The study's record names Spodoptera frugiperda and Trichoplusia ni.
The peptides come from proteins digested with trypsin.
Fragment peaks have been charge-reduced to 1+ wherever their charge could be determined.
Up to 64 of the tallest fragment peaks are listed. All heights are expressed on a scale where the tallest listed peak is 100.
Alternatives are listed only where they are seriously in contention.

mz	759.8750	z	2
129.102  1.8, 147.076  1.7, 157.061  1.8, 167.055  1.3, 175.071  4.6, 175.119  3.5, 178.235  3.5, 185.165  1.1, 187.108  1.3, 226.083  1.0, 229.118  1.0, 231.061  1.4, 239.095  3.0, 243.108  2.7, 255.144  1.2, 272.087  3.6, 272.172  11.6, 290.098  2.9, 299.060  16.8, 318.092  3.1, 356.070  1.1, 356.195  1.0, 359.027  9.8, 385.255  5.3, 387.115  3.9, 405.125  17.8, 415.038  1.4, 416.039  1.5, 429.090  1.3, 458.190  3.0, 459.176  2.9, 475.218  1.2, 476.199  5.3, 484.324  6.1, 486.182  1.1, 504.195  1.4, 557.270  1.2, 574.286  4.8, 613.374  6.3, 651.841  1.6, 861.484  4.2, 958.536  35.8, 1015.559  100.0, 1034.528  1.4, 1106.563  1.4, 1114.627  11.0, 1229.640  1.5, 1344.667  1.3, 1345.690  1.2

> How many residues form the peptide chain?
Peptide length = 14 residues.

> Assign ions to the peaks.
- 175.12: y1
- 272.17: y2
- 385.26: y3
- 484.32: y4
- 861.48: y7
- 958.54: y8
- 1015.56: y9
- 1114.63: y10
- 1344.67: y12
- 175.07: b2
- 290.10: b3
- 405.13: b4
- 504.20: b5
- 255.14: y2-17
- 157.06: b2-18
- 272.09: b3-18
- 387.12: b4-18
- 486.18: b5-18
- 147.08: a2
- 476.20: a5
- 229.12: int. EV
- 231.06: int. DD
- 318.09: int. SDD
- 475.22: int. PTFE
- 574.29: int. PTFEV

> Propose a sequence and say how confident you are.
SSDDVGPTFEVIPR [99%]

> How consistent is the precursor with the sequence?
Theoretical m/z = 759.8754, thus error = -0.5 ppm.

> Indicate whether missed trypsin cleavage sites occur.
Zero.

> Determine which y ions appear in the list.
y1, y2, y3, y4, y7, y8, y9, y10 and y12.